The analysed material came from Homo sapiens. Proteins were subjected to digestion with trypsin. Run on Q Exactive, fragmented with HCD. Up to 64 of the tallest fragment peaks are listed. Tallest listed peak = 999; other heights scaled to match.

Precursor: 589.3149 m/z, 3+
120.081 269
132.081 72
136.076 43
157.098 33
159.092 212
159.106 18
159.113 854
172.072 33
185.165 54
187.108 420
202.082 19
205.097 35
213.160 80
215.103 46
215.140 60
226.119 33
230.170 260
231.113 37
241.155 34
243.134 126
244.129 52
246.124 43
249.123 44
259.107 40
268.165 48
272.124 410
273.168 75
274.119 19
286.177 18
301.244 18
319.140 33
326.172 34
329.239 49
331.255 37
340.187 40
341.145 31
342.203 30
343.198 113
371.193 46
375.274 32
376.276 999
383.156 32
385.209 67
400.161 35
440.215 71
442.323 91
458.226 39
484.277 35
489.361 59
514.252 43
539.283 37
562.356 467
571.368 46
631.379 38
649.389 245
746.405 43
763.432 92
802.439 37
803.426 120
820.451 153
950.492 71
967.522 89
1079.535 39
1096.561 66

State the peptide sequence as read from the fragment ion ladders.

The 3+ precursor ion, m/z 589.3149, has neutral mass 1764.923 Da.

y ladder as read from the C-terminus, with water plus a proton (19.018) as the base:
y1 376.276: +357.258 = K(+229.16)
y2 562.356: +186.080 = W
y3 649.389: +87.033 = S
y4 763.432: +114.043 = N
y5 820.451: +57.019 = G
y6 967.522: +147.071 = F
y7 1096.561: +129.039 = E
Spacing between the final y ion and MH+: 669.37 = an unassigned stretch

With a proton (1.007) as the starting point, the b ladder from the N-terminus reads:
b2 187.108: +186.101 = a mass that would fit S + V
b3 286.177: +99.069 = V
b4 343.198: +57.021 = G
b5 458.226: +115.028 = D

From b 458.226, y 1096.561 and the neutral mass: 212.15 = a mass that would fit L/I + V

These steps get as far as {186.101}VGD{212.15}EFGNSWK[TMT6plex], leaving the gaps open.

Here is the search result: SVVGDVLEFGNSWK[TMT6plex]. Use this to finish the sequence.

186.101 Da is SV, whose residues add up to 186.100.
212.15 Da is VL, whose residues add up to 212.152.
Calculated mass 1764.925 Da; observed 1764.923 Da.

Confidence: almost certain
Peak annotations: 376.276 is y1, 159.113 is a2, 562.356 is y2, 187.108 is b2, 272.124 is int(VGD), 120.081 is F immonium, 230.170 is cleaved tag, 649.389 is y3, 159.092 is W immonium, 820.451 is y5, 243.134 is int(LE), 803.426 is y5-17, 343.198 is b4, 763.432 is y4, 967.522 is y6, 213.160 is int(VL), 273.168 is y2-17^2, 950.492 is y6-17, 440.215 is b5-18, 385.209 is int(GDVL), 1096.561 is y7, 215.140 is int(LE-28), 185.165 is int(VL-28), 268.165 is b3-18, 371.193 is int(VVGD), 215.103 is int(DV), 746.405 is y4-17, 246.124 is int(SW-28), 259.107 is int(GNS), 458.226 is b5, 1079.535 is y7-17, 631.379 is y3-18, 802.439 is y5-18, 539.283 is b6-18, 205.097 is int(FG), 319.140 is int(FGN), 172.072 is int(GN), 157.098 is int(VG), 342.203 is int(VLE), 274.119 is int(SW), 202.082 is int(NS), 286.177 is b3